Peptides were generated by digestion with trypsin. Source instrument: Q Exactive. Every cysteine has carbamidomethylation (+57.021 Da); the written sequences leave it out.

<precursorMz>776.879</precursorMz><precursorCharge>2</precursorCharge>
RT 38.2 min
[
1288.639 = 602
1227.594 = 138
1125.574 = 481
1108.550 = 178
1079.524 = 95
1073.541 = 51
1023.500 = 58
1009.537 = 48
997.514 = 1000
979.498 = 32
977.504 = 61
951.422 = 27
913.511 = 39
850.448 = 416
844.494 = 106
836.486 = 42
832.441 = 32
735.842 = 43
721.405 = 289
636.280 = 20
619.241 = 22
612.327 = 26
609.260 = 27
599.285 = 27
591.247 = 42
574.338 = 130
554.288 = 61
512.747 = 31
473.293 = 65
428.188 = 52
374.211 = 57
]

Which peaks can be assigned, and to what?
b3 428.19
y4 473.29
y9-18(2+) 554.29
y5 574.34
y6 721.41
y7-18 832.44
y7 850.45
y8-18 979.50
y8 997.51
y9-17 1108.55
y9 1125.57
y10 1288.64

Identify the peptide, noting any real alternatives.
TYYQFEFTVQAR - confident, 99%

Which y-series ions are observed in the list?
y4, y5, y6, y7, y8, y9 and y10.